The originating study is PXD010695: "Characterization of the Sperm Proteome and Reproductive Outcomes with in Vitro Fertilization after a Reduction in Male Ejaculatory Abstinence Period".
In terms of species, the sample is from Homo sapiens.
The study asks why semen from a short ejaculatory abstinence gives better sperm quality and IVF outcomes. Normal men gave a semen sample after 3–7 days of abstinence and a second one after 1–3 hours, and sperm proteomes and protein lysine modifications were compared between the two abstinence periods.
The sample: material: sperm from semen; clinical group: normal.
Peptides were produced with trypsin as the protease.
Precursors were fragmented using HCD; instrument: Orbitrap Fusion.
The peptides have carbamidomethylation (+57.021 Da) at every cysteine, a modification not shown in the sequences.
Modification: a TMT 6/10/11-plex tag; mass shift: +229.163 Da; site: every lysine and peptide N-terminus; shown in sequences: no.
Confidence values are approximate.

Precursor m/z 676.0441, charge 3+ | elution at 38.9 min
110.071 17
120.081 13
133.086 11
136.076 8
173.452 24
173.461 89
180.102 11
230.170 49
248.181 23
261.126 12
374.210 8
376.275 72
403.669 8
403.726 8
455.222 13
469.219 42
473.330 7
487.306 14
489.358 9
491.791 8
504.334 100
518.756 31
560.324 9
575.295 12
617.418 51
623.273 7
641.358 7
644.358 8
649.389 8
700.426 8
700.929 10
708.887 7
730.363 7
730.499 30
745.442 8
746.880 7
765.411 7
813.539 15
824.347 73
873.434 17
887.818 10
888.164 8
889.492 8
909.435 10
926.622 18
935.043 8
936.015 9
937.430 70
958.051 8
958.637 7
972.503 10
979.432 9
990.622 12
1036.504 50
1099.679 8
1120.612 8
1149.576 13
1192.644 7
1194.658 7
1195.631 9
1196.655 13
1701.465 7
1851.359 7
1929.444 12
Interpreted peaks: 504.334 -> y(2) | 824.347 -> b(5) | 376.275 -> y(1) | 937.430 -> b(6) | 617.418 -> y(3) | 1036.504 -> b(7) | 230.170 -> cleaved tag | 730.499 -> y(4) | 926.622 -> y(6)-CH4SO | 873.434 -> b(6)-CH4SO | 813.539 -> y(5)-CH4SO | 487.306 -> y(2)-NH3 | 1149.576 -> b(8) | 990.622 -> y(6) | 261.126 -> internal-LM(ox) | 972.503 -> b(7)-CH4SO | 909.435 -> a(6) | 374.210 -> internal-LM(ox)L | 623.273 -> b(3)
ID: M(ox)DMSNIVLM(ox)LIQK
Match confidence: 70%
Could also be: MDM(ox)SNIVLM(ox)LIQK 30%
Source protein: A-kinase anchor protein 4 (AKAP4, Q5JQC9) | Position in protein: 624-636 | Observed mass: 2025.110 Da